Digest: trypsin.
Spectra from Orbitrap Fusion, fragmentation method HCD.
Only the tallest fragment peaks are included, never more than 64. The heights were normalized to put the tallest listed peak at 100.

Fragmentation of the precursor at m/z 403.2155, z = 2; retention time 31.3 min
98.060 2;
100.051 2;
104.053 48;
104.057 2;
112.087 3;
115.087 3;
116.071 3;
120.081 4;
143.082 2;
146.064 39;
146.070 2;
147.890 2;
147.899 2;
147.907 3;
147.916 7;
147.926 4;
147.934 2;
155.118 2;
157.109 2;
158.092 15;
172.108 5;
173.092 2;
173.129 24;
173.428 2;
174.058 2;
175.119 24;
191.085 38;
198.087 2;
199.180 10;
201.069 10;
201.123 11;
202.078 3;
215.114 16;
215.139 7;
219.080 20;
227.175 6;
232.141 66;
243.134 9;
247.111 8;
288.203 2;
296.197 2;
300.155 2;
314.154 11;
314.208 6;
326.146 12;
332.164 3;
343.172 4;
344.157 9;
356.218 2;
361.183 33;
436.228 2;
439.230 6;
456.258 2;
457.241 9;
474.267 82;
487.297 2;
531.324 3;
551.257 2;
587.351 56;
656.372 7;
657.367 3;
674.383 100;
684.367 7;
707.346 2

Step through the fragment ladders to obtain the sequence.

Precursor m/z 403.2155, charge 2+, neutral mass 804.416 Da.

y ladder from the C-terminus, baseline water + proton = 19.018:
y1 175.119: +156.101 = R
y2 232.141: +57.022 = G
y3 361.183: +129.042 = E
y4 474.267: +113.084 = L/I
y5 587.351: +113.084 = L/I
y6 674.383: +87.032 = S
MH+ - last y ion: 131.04 = M

Starting from a proton (1.007), the b series reads from the N-terminus:
b2 219.080: +218.073 = maybe A + M(+15.99), or M + S; order not shown
b3 332.164: +113.084 = L/I

The peptide that matches is MSILEGR, with a calculated mass of 804.416 Da. These steps cannot tell L from I.

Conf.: high, 99%
Assigned peaks:
| m/z | ion |
|---|---|
| 175.119 | y1 +R |
| 232.141 | y2 +G |
| 361.183 | y3 +E |
| 474.267 | y4 +L |
| 587.351 | y5 +I |
| 674.383 | y6 +S |
| 219.080 | b2 +MS |
| 332.164 | b3 +I |
| 157.109 | y1-H2O |
| 158.092 | y1-NH3 |
| 215.114 | y2-NH3 |
| 343.172 | y3-H2O |
| 344.157 | y3-NH3 |
| 456.258 | y4-H2O |
| 457.241 | y4-NH3 |
| 656.372 | y6-H2O |
| 201.069 | b2-H2O |
| 314.154 | b3-H2O |
| 191.085 | a2 |
| 173.129 | int. SI-CO |
| 199.180 | int. IL-CO |
| 201.123 | int. SI |
| 215.139 | int. LE-CO |
| 227.175 | int. IL |
| 243.134 | int. LE |
| 296.197 | int. SIL-H2O |
| 300.155 | int. LEG |
| 314.208 | int. SIL |
| 356.218 | int. ILE |
| 104.053 | immonium M |
| 112.087 | immonium R-NH3 |